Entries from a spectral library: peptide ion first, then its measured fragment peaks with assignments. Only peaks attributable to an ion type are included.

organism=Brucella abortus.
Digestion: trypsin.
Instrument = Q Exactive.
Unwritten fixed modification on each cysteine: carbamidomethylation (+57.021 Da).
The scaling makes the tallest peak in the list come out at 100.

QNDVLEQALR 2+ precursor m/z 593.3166
- 729.427 Th / 100 (y(6))
- 616.342 Th / 57 (y(5))
- 584.307 Th / 49 (p-H2O(2+))
- 943.524 Th / 37 (y(8))
- 341.110 Th / 31 (b(3)-NH3)
- 487.302 Th / 31 (y(4))
- 828.496 Th / 30 (y(7))
- 175.120 Th / 26 (y(1))
- 226.083 Th / 20 (b(2)-NH3)
- 340.126 Th / 18 (b(3)-H2O)
- 440.179 Th / 14 (b(4)-NH3)
- 1057.564 Th / 14 (y(9))
- 185.165 Th / 13 (VL-CO internal)
- 359.240 Th / 11 (y(3))
- 225.099 Th / 11 (b(2)-H2O)
- 288.202 Th / 10 (y(2))
- 213.161 Th / 10 (VL internal)
- 358.136 Th / 7 (b(3))
- 439.193 Th / 4 (b(4)-H2O)
- 598.331 Th / 4 (y(5)-H2O)
- 552.282 Th / 3 (b(5)-H2O)
- 712.406 Th / 3 (y(6)-NH3)
How sure: 99%